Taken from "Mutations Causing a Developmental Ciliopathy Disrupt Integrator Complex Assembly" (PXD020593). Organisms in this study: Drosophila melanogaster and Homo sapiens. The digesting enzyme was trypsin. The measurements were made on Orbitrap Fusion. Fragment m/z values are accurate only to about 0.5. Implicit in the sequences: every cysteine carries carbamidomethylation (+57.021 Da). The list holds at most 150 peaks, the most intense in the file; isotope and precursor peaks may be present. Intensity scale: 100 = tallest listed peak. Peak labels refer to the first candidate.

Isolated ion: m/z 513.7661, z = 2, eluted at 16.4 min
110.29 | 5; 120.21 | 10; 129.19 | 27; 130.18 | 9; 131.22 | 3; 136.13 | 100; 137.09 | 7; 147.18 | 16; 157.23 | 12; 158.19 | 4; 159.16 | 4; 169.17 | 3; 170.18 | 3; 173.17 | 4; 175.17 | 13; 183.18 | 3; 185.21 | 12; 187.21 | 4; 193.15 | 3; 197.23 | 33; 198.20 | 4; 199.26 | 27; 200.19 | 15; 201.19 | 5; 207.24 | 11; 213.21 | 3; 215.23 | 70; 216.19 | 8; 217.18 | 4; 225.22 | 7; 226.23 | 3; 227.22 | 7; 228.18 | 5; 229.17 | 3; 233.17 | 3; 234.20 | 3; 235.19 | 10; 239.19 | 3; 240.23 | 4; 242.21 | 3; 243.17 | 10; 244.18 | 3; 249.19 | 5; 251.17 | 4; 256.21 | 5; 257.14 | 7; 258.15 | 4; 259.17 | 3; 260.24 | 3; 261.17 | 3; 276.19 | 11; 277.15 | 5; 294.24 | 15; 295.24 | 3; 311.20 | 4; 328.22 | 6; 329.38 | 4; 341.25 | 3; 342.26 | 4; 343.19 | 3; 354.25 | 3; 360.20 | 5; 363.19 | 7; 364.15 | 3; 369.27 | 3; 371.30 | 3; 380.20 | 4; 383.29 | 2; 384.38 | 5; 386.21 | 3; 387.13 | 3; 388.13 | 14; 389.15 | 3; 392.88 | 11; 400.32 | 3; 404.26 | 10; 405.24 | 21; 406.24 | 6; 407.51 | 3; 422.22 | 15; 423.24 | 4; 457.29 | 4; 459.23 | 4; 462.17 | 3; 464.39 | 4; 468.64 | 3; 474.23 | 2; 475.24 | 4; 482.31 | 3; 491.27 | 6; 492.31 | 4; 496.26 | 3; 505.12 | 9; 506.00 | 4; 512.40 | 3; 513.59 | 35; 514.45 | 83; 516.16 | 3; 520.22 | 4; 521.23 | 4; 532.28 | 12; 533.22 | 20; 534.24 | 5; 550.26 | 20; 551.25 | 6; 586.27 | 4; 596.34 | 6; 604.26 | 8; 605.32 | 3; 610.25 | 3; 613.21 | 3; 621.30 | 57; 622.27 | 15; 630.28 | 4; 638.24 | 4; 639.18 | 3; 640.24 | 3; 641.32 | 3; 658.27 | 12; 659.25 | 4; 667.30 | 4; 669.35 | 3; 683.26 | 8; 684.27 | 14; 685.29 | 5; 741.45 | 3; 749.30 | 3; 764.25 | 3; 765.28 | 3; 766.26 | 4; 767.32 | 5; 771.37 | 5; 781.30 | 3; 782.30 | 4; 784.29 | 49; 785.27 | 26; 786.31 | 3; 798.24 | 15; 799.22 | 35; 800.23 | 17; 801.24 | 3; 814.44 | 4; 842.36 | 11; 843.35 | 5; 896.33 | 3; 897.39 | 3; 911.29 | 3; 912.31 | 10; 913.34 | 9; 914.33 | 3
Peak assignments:
m/z 120.21: imm F
m/z 136.13: imm Y
m/z 147.18: y_1
m/z 215.23: a_2
m/z 243.17: b_2
m/z 276.19: y_2-H2O
m/z 294.24: y_2
m/z 388.13: b_3-H2O
m/z 389.15: b_3-H2O 13C
m/z 392.88: y_6++
m/z 404.26: y_3-H2O
m/z 405.24: y_3-NH3
m/z 422.22: y_3
m/z 423.24: y_3 13C
m/z 459.23: b_4-H2O
m/z 532.28: y_4-H2O
m/z 533.22: y_4-NH3
m/z 534.24: y_4-NH3 13C
m/z 550.26: y_4
m/z 551.25: y_4 13C
m/z 621.30: y_5
m/z 622.27: y_5 13C
m/z 784.29: y_6
m/z 785.27: y_6 13C
Call: EIYAQQFK [high, 99%]
Modifications: none
Chemical formula: C48H71N11O14
Calculated monoisotopic mass: 1025.5182 Da
Precursor error: -0.5 ppm
Bond coverage: 6 of 7
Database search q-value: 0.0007
Protein: Integrator complex subunit 1 (IntS1, Q9W1C5)
Location: 1405-1412
Precursor neutral mass: 1025.518 Da
Residues whose order the peaks leave open: E1-I2